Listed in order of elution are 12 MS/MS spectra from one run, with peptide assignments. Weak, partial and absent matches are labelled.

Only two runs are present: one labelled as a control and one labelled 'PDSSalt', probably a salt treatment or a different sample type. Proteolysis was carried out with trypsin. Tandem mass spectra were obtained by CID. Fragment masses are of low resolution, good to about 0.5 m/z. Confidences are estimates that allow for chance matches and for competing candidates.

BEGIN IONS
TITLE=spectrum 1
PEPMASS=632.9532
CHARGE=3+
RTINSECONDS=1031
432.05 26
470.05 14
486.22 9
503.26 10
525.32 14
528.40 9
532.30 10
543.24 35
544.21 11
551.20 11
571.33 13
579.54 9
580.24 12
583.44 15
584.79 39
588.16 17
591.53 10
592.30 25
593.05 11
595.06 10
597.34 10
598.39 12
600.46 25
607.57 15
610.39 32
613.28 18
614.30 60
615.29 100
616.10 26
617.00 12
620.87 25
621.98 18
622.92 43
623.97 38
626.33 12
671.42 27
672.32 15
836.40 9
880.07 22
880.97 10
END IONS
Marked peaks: {"615.29": "y5+", "836.40": "y16++", "880.07": "y17++", "616.10": "y5+ M+1"}
Interpretation: HSAGQGTPVNMNSSSEHR at M+1
Confidence: about even

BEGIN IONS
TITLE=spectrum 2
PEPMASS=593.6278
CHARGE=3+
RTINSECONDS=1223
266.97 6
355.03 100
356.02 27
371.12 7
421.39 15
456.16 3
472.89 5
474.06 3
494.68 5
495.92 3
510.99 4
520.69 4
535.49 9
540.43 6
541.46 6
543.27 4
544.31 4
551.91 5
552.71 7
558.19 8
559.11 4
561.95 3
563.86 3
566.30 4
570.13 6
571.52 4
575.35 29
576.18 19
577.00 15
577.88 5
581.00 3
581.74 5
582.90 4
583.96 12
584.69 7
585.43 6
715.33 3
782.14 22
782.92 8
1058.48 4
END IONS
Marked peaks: {"782.14": "y18++"}
Interpretation: SQGAQQGGGAGHAAPSGLAR at M+1
Confidence: less likely

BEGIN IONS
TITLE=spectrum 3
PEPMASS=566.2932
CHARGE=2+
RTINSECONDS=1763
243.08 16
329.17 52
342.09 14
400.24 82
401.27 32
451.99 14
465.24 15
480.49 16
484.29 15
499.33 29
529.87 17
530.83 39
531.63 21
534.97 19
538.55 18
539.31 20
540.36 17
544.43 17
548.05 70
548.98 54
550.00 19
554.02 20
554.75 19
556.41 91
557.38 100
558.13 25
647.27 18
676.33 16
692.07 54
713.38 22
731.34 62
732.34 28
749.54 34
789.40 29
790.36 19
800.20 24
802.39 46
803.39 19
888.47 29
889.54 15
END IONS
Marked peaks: {"329.17": "y3+", "400.24": "y4+", "499.33": "y5+", "556.41": "y6+", "731.34": "b8+", "802.39": "b9+", "539.31": "y6-NH3+", "713.38": "b8-H2O+", "401.27": "y4+ M+1", "732.34": "b8+ M+1", "803.39": "b9+ M+1"}
Interpretation: SAESSLGVAPGR at M+1
Confidence: more likely than not

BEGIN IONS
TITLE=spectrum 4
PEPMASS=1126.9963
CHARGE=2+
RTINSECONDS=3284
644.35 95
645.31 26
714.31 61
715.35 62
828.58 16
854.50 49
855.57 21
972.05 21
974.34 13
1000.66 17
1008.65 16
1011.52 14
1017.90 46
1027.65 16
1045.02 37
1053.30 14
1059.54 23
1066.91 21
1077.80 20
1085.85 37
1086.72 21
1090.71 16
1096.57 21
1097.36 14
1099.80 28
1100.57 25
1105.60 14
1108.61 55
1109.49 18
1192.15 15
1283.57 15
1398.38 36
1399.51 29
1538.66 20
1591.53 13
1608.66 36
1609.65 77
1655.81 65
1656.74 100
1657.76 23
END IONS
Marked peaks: {"644.35": "y6+", "854.50": "y8+", "1655.81": "y15+", "828.58": "y15++", "974.34": "y17++", "1017.90": "y18++", "1608.66": "b14+", "1591.53": "b14-NH3+", "1008.65": "y18-H2O++ or y10-H2O+", "1283.57": "y12+ or b11+", "1398.38": "b12+ or y13+", "645.31": "y6+ M+1", "855.57": "y8+ M+1"}
Interpretation: SMSYQPC(cam)DQEGDPLPGTELK at M+1
Confidence: highly likely

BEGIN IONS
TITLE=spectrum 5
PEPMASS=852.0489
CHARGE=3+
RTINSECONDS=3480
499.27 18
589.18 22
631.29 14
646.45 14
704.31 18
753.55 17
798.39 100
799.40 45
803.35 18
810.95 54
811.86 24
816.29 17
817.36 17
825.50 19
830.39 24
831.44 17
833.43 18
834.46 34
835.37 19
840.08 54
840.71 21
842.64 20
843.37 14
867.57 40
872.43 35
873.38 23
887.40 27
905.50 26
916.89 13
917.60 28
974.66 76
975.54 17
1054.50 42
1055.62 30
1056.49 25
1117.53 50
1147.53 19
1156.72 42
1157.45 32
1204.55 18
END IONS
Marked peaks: {"646.45": "y10++", "753.55": "y12++", "810.95": "y13++", "867.57": "y14++", "916.89": "y15++", "974.66": "y16++", "1156.72": "y19++", "1147.53": "b10+", "905.50": "a8+", "589.18": "b5-NH3+ or y9++", "803.35": "b7-NH3+ or y20-H2O+++"}
Interpretation: QLSNYDVIDVDNDQEVHC(cam)FSR at M+1
Confidence: almost certain

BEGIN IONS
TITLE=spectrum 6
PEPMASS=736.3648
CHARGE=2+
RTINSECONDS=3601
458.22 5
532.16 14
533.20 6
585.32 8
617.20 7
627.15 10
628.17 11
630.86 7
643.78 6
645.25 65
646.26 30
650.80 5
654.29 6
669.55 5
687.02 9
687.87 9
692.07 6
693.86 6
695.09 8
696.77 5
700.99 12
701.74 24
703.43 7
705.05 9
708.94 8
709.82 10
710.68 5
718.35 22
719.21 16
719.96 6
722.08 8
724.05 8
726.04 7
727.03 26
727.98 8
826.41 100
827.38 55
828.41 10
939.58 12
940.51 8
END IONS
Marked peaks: {"585.32": "y5+", "826.41": "y8+", "939.58": "y9+", "532.16": "b4+", "645.25": "b5+", "654.29": "y6-H2O+", "617.20": "a5+", "727.03": "precursor-H2O++", "533.20": "b4+ M+1", "646.26": "b5+ M+1", "827.38": "y8+ M+1", "940.51": "y9+ M+1"}
Interpretation: DTEWLPGSPEAIR at M+1
Confidence: more likely than not

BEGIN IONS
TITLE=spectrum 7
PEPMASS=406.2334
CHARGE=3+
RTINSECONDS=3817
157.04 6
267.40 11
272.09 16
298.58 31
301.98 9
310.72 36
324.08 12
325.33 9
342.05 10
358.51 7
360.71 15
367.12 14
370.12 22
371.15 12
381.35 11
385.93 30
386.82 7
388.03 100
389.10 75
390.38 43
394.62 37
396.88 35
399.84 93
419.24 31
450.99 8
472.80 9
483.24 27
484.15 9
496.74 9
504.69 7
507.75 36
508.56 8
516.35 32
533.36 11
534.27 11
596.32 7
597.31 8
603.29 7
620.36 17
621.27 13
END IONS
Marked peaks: {"272.09": "y2+", "419.24": "y3+", "533.36": "y4+", "267.40": "y4++", "620.36": "y5+", "310.72": "y5++", "367.12": "y6++", "516.35": "y9++", "370.12": "b4+", "483.24": "b5+", "596.32": "b6+", "298.58": "b6++", "472.80": "b9++", "603.29": "y5-NH3+", "390.38": "b8-H2O++", "342.05": "b7++ or a4+", "484.15": "b5+ M+1"}
Interpretation: ALNALLSNFPR at M+1
Confidence: almost certain

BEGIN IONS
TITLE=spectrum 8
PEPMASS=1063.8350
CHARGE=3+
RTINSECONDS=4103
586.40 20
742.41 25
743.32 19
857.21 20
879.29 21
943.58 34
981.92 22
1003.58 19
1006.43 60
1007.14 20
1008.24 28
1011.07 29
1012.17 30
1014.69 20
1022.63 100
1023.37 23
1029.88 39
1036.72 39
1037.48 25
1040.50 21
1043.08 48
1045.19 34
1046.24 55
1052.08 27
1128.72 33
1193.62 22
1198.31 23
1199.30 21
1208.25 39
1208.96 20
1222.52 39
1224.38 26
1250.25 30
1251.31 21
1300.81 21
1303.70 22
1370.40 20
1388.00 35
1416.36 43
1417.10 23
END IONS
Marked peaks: {"742.41": "y7+", "857.21": "y8+", "879.29": "y16++", "586.40": "y16+++", "943.58": "y17++", "1043.08": "y19++", "1250.25": "y23++", "1300.81": "y24++", "1388.00": "y26++", "1416.36": "y27++", "1006.43": "y28+++", "1303.70": "b13+", "981.92": "b19++", "1224.38": "b23++"}
Interpretation: GNWGSSTDEGLAQETDEALKIEDNAPIAEK at M+1
Confidence: highly likely

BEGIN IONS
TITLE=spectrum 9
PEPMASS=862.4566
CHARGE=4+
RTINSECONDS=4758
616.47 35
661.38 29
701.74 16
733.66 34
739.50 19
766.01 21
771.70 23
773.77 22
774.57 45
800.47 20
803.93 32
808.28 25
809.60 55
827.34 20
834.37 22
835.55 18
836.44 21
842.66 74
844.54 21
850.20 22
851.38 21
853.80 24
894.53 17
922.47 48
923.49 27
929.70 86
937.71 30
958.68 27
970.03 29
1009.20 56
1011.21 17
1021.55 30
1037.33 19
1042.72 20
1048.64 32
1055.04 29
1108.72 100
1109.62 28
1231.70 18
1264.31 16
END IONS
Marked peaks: {"661.38": "y7+", "808.28": "y8+", "922.47": "y9+", "1021.55": "y10+", "1231.70": "y12+", "616.47": "y12++", "894.53": "b17++", "1108.72": "b21++", "739.50": "b21+++", "809.60": "b23+++", "842.66": "b24+++", "929.70": "b26+++", "958.68": "b27+++", "1048.64": "b30+++", "923.49": "y9+ M+1"}
Interpretation: AELQYLHPHLGIN(deam)GSVGLNSNPLVNFSGVIGTK
Confidence: about even
Close rivals: AELQYLHPHLGINGSVGLNSN(deam)PLVNFSGVIGTK (less likely)
Same sequence; the site is what is uncertain.

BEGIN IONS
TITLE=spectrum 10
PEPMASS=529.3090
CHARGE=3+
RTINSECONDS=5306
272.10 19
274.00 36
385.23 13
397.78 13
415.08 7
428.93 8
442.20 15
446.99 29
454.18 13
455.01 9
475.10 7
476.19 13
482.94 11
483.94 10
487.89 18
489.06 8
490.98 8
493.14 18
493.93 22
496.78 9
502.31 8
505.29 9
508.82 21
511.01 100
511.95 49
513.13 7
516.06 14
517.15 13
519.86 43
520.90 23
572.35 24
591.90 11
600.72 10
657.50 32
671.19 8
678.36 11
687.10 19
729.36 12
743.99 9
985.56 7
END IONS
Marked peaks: {"272.10": "y2+", "385.23": "y3+", "442.20": "y4+", "729.36": "y7+", "687.10": "y14++", "454.18": "b5+", "428.93": "b9++", "985.56": "b10+", "493.14": "b10++", "572.35": "b12++", "600.72": "b13++", "657.50": "b14++", "519.86": "b11-H2O++", "591.90": "b13-H2O++"}
Interpretation: VLAAVAAFLEASGLPR at M+1
Confidence: highly likely

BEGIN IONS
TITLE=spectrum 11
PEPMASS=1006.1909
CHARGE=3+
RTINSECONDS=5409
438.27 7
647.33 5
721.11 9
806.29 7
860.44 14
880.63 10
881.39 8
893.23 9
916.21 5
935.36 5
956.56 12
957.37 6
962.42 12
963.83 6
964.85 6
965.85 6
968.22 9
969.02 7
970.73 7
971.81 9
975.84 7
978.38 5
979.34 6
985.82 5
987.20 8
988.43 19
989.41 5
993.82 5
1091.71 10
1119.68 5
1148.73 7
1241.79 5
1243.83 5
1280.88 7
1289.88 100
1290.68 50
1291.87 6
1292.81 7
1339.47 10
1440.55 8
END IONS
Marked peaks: {"647.33": "y5+", "962.42": "y8+", "1091.71": "y18++", "1289.88": "y22++", "860.44": "y22+++", "1339.47": "y23++", "968.22": "y25+++", "438.27": "b4+", "721.11": "b7+", "1119.68": "b20-H2O++", "893.23": "y23+++ or b16-H2O++"}
Interpretation: LPQVPGELPTLNDWENHLTTIFPEVR at M+1
Confidence: highly likely

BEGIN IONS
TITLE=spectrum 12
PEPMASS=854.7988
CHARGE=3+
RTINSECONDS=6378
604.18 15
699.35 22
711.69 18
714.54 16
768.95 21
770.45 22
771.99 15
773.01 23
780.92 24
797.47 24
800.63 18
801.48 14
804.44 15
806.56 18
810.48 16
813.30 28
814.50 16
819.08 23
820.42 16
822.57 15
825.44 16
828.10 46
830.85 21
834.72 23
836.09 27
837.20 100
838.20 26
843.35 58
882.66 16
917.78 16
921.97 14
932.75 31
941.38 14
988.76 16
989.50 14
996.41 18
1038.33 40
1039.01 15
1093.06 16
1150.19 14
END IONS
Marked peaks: {"882.66": "y8+", "988.76": "b20++", "1038.33": "b21++", "810.48": "b9-H2O+"}
Interpretation: TALVDAASVSSLMTTTEAIIVEIPK at M+2
Confidence: about even